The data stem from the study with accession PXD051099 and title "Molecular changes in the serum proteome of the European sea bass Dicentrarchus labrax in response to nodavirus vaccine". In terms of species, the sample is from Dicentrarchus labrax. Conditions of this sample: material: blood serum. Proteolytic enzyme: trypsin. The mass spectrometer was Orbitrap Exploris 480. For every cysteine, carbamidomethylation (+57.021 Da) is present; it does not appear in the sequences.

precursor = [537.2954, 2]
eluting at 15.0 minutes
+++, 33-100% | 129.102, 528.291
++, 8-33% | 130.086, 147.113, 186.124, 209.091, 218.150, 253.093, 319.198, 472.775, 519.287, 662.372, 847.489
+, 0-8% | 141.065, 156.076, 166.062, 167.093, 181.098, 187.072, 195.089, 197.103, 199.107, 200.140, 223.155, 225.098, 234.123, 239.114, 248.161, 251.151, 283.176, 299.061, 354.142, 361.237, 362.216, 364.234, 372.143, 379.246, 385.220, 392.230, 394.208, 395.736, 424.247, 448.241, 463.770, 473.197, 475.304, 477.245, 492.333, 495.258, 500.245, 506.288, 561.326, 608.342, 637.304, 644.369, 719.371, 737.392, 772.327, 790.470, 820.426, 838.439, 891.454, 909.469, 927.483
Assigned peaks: y1+ (147.113), y2+ (218.150), y3+ (319.198), y4+ (448.241), y5+ (561.326), y6+ (662.372), y7+ (790.470), y7++ (395.736), y8+ (847.489), y8++ (424.247), y9++ (472.775), b9+ (927.483), y1-H2O+ (129.102), y1-NH3+ (130.086), y2-H2O+ (200.140), y9-H2O++ (463.770), b2-H2O+ (209.091), b4-H2O+ (394.208), b5-H2O+ (495.258), b6-H2O+ (608.342), b8-H2O+ (838.439), b9-H2O+ (909.469), a2+ (199.107), precursor-H2O++ (528.291), int GK (186.124), int PGK (283.176)
Match: EPGKTLETAK
Certainty: near certain
Error: -0.2 ppm
Intensity explained: 72%
Observed mass: 1072.576 Da